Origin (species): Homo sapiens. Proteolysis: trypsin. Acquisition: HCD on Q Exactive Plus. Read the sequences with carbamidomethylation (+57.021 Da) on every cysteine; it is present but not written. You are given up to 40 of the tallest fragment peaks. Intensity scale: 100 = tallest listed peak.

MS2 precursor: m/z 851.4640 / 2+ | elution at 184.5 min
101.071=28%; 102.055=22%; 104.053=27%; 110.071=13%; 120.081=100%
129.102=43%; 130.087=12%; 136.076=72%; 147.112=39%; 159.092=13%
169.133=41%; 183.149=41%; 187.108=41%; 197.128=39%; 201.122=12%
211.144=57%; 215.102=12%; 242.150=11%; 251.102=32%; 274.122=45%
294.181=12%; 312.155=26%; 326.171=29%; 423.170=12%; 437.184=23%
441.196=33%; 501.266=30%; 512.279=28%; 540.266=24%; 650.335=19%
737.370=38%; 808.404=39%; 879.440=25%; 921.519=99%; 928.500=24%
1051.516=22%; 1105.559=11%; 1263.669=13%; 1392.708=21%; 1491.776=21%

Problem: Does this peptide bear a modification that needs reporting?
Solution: None to report.

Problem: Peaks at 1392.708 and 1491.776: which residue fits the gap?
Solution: The gap is 99.068, which matches valine (V), residue mass 99.068.

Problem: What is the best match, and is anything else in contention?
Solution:
1) LPVEDVQPLAQAFFK 99%

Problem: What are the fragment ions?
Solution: 101.07 [Imm-Q], 102.06 [Imm-E], 120.08 [Imm-F], 129.10 [y(1)-H2O], 130.09 [y(1)-NH3], 147.11 [y(1)], 183.15 [a(2)], 211.14 [b(2)], 294.18 [y(2)], 326.17 [int PVE], 441.20 [int PVED], 512.28 [y(4)], 540.27 [int PVEDV], 921.52 [y(8)], 1263.67 [y(11)], 1392.71 [y(12)], 1491.78 [y(13)]

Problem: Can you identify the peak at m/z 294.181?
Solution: m/z: 294.181 | Ion: y(2) | Description: the last 2 residues (FK), charge 1+

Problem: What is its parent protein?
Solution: ABC-type organic anion transporter ABCA8 (ABCA8, O94911), residues 1553 to 1567.

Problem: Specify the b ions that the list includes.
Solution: b2.